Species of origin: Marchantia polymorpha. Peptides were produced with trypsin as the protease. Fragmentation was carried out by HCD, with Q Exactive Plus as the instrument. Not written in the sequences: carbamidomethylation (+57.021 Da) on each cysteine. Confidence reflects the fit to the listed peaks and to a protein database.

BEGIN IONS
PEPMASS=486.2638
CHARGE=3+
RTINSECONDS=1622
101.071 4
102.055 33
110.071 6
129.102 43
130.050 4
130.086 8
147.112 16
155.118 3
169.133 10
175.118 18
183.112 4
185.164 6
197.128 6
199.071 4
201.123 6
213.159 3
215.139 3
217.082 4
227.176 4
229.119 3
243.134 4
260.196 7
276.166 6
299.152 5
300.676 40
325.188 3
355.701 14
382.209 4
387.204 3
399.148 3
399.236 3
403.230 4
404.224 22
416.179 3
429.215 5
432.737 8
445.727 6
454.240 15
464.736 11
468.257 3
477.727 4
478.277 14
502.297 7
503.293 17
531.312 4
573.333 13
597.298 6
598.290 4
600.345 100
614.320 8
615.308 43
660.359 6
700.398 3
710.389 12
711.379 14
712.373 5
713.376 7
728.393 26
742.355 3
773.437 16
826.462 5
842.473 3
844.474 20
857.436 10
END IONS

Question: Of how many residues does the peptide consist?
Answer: Number of residues: 13.

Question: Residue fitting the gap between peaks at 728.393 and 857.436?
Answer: Between the peaks lies a gap of 129.043, matching glutamate (E), for which the residue mass is 129.043.

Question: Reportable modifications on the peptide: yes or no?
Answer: No, nothing to report.

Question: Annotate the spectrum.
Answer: y1 +R 175.118 | y2 +T 276.166 | y3 +Q 404.224 | y4 +V 503.293 | y5 +P 600.345 | y5²⁺ 300.676 | y7 +IE 842.473 | b4 399.236 | b6 +SE 615.308 | b7 +I 728.393 | b8 +E 857.436 | b2-NH3 183.112 | b4-NH3 382.209 | b5-H2O 468.257 | b6-H2O 597.298 | b6-H2O²⁺ 299.152 | a7 700.398 | internal PV-CO 169.133 | internal PV 197.128 | internal SE-H2O 199.071 | internal EI-CO 215.139 | internal SE 217.082 | internal EI 243.134 | internal PVQ 325.188 | internal AQSE 416.179 | immonium Q 101.071 | immonium E 102.055

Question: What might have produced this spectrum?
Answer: KAAQSEIEPVQTR
P(correct): 0.99
Looks chimeric with: KALEGDVIK, charge 2, m/z 486.79; its peaks: y1 147.112 | y2 260.196 | y5 531.312 | y6 660.359 | b7 713.376 | y7 773.437 | b8 826.462 | y8 844.474